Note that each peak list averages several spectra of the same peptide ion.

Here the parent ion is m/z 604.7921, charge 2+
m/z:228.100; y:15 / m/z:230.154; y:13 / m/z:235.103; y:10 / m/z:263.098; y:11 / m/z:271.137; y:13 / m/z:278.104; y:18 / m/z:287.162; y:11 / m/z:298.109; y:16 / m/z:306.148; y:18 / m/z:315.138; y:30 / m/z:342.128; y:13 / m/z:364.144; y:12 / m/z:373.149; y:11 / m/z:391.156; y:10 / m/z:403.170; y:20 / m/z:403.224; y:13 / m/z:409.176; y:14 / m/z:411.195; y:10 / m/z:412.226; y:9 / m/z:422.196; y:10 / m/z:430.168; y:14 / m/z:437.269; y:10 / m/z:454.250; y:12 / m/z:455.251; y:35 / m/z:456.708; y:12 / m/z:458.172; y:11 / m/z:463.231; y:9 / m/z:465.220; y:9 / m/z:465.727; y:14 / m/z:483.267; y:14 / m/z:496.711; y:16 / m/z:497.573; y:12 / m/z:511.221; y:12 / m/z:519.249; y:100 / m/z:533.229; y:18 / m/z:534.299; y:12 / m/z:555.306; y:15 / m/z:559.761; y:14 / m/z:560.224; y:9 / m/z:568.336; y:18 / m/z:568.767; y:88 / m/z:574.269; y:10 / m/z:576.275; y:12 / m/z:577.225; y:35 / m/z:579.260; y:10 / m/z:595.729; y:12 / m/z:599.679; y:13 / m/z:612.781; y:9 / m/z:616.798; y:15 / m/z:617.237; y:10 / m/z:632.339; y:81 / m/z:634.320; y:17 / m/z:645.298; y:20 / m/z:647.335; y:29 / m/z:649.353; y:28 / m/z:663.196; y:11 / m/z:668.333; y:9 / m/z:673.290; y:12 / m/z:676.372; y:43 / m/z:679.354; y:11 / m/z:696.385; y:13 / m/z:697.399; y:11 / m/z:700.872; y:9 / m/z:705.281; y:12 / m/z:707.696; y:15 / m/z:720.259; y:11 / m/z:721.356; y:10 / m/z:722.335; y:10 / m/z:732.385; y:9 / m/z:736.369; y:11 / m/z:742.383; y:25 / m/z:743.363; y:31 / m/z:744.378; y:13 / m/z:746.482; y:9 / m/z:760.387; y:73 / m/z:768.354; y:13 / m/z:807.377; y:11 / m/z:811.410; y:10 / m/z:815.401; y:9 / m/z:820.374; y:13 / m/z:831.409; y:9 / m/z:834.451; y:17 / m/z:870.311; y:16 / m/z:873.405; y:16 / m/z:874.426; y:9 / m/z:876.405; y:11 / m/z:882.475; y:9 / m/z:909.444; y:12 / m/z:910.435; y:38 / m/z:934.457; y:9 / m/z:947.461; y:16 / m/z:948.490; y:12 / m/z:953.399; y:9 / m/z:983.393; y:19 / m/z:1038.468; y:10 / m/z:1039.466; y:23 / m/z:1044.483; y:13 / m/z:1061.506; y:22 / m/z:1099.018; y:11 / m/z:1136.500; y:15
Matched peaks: [(422.196, "y4"), (519.249, "y5"), (632.339, "y6"), (760.387, "y7"), (1061.506, "y9"), (263.098, "b2"), (577.225, "b4"), (287.162, "y3-CH4SO"), (455.251, "y5-CH4SO"), (568.336, "y6-CH4SO"), (696.385, "y7-CH4SO"), (743.363, "y7-NH3"), (882.475, "y8-CH4SO"), (465.220, "y8-NH3 2+"), (1044.483, "y9-NH3"), (673.290, "b5-NH3"), (235.103, "a2"), (373.149, "PAGM(+15.99) internal"), (430.168, "DWQ internal"), (697.399, "y7-CH4SO isotope"), (744.378, "y7-NH3 isotope")]
Candidate: FDWQLPAGM(+15.99)K [firm]
Modified residues: oxidation on M9 | Formula: C56H81N13O15S | Calculated mass: 1207.5696 Da | Cleavages seen: 6 of 9 | From protein: indole-2-monooxygenase (CYP71C4, Q43257) | Residues the ladder does not order: A7-K10

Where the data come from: Organism of origin: Zea mays. Fragmentation method: CID.